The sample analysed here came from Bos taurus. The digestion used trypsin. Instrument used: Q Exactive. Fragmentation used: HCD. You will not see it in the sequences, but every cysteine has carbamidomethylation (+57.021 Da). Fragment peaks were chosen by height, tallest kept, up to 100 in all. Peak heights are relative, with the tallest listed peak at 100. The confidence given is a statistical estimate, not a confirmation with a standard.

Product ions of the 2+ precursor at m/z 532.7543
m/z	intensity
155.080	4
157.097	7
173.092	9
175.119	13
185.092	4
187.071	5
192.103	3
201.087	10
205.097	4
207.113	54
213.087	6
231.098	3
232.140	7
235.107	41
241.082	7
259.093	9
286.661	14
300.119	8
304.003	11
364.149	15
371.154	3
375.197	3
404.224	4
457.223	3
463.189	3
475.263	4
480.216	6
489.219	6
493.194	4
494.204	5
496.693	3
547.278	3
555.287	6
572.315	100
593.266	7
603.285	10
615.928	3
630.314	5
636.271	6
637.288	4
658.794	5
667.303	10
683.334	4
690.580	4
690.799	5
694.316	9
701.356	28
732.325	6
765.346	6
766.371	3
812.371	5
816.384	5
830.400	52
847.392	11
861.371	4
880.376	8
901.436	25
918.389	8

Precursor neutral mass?
1063.494 Da; that is (m/z − 1.00728) times 2.

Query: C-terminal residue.
Arginine [R].

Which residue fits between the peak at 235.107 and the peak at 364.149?
A gap of 129.042 fits glutamate (E), residue mass 129.043.

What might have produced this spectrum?
YAEEPAQTR
Probability correct: 99%

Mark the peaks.
175.119 is y1, 404.224 is y3, 475.263 is y4, 572.315 is y5, 286.661 is y5²⁺, 701.356 is y6, 830.400 is y7, 901.436 is y8, 235.107 is b2, 364.149 is b3, 493.194 is b4, 555.287 is y5-NH3, 207.113 is a2, 173.092 is int. AE-CO, 201.087 is int. AE, 231.098 is int. EE-CO, 241.082 is int. EE-H2O, 259.093 is int. EE

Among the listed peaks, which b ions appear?
b2, b3 and b4.